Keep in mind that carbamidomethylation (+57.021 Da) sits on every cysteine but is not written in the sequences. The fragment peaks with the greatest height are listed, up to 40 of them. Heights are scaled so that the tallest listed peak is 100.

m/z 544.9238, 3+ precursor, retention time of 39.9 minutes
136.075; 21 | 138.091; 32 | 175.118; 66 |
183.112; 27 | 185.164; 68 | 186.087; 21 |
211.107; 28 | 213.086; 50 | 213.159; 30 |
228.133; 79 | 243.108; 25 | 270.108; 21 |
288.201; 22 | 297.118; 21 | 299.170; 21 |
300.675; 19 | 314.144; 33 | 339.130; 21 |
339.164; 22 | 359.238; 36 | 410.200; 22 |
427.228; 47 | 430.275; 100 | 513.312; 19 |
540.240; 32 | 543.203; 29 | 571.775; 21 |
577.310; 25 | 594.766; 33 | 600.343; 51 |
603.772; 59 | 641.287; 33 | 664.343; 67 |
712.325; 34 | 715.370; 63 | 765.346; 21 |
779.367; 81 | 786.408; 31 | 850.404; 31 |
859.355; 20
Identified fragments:
175.118: y1 +R
288.201: y2 +L
359.238: y3 +A
430.275: y4 +A
577.310: y5 +M(+15.99)
664.343: y6 +S
779.367: y7 +D
850.404: y8 +A
603.772: y12^2
228.133: b2 +LN
299.170: b3 +A
427.228: b5 +GA
513.312: y5-64
600.343: y6-64
715.370: y7-64
786.408: y8-64
571.775: y12-64^2
594.766: y12-18^2
211.107: b2-17
339.164: b4-17
410.200: b5-17
765.346: b9-18
186.087: NA internal
213.086: PD internal
243.108: NAG internal
270.108: PDG internal
314.144: NAGA internal
543.203: PDGSAD internal
Putative peptide: LNAGAPDGSADSM(+15.99)AALR (0.99)
Mods: oxidation on M13 | Chemical formula: C65H109N21O26S | Calculated monoisotopic mass: 1631.7573 Da | Bond coverage: 11 of 16 | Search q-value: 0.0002 | Source protein: Uncharacterized protein (NVIE_014250, A0A060HK41) | Species: Nitrososphaera viennensis

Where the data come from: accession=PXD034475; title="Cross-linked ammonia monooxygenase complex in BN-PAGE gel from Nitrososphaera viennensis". Species: Nitrososphaera viennensis EN76. Recorded for this sample: strain: EN76; material: membrane protein complex (ammonia monooxygenase band); treatment: DSSO cross-linking; medium: freshwater medium with ammonium chloride and pyruvate, continuous culture; extract: DDM membrane extract, BN-PAGE band 7. Enzyme used for proteolysis: trypsin. Mass spectrometer Q Exactive HF, fragmentation HCD.